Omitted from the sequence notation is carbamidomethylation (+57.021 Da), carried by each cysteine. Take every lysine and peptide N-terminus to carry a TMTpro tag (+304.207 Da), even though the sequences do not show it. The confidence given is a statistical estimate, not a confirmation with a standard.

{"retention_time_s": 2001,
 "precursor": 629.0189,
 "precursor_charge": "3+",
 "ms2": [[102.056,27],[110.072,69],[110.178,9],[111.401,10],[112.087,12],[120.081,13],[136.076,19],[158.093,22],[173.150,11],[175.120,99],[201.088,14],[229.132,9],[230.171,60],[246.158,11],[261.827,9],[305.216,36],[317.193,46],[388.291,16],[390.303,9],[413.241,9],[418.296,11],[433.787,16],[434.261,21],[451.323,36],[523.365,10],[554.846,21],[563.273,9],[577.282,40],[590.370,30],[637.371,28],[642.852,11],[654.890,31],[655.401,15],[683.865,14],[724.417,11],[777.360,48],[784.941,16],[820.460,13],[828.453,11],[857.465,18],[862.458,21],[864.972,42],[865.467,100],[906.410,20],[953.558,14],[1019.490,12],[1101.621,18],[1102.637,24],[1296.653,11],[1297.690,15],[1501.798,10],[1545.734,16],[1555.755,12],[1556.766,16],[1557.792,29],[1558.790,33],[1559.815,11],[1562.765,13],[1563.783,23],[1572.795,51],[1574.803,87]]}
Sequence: EKLEAEMEAAR, probability 0.99
Mods: only the fixed ones
Calculated monoisotopic mass: 1884.0272 Da
Intensity explained: 35%
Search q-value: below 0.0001
Species: Mus musculus
Order taken from the database: M7-E8
Annotation: 175.12 y1; 777.36 y7; 317.19 y3; 577.28 y5; 305.22 intact tag; 654.89 b6 2+; 590.37 b5 2+; 102.06 immonium E; 158.09 y1-NH3; 434.26 b1; 554.85 b4 2+; 906.41 y8; 433.79 b2 2+; 784.94 b8 2+; 820.46 b9 2+; 112.09 immonium R-NH3; 1019.49 y9; 246.16 y2; 229.13 y2-NH3

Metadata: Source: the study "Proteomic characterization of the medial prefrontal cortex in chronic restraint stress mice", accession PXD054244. Source organism: Mus musculus. Recorded for this sample: material: medial prefrontal cortex. The digest was prepared with trypsin. Measurements were performed with Orbitrap Fusion Lumos as the instrument.